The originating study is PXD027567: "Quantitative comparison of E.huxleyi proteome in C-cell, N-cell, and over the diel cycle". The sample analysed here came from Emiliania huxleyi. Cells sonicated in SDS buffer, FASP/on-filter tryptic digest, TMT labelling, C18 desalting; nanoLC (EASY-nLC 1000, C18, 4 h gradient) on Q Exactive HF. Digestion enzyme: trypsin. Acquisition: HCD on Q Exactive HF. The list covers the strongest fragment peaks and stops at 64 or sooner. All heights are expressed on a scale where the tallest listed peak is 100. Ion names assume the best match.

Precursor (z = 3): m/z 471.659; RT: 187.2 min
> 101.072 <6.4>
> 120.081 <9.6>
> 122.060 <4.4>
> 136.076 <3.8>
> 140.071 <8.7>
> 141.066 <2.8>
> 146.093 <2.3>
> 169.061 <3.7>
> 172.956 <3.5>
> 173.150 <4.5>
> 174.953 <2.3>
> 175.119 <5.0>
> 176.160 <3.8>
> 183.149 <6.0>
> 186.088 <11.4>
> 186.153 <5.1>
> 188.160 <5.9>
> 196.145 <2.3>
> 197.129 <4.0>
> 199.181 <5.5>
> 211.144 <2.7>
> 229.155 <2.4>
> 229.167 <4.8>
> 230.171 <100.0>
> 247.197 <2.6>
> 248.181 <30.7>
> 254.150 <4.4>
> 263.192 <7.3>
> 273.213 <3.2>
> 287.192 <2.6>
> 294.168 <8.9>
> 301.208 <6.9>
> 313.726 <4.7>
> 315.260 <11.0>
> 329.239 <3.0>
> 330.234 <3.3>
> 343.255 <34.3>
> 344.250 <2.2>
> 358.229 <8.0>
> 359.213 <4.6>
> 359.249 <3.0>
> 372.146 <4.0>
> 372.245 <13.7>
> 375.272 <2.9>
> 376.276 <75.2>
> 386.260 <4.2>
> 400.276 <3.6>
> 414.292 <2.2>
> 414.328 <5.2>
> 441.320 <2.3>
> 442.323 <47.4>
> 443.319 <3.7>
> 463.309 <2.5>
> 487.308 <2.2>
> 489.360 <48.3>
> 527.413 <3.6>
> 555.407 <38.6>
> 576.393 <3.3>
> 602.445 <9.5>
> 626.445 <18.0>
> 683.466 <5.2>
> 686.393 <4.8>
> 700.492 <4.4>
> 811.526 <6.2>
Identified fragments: [(376.28, "y1"), (489.36, "y2"), (602.45, "y3"), (343.26, "b1"), (442.32, "b2"), (555.41, "b3"), (626.45, "b4"), (683.47, "b5"), (811.53, "b6"), (359.25, "y1-NH3"), (315.26, "a1"), (414.33, "a2"), (527.41, "a3"), (186.09, "int. GQ"), (101.07, "imm Q"), (230.17, "cleaved tag")]
Best match: (+229.16)-LVIAGQLLK(+229.16) - 0.99
Modifications: a TMT 6/10/11-plex tag on the N-terminus and a TMT 6/10/11-plex tag on K9 | Intensity explained: 64% | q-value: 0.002 | Source protein: Isobutyryl-CoA dehydrogenase, mitochondrial (EMIHUDRAFT_437926, R1BL63) | Position in protein: 425-433 | Precursor neutral mass: 1411.955 Da | Order not fixed by the main ion series: none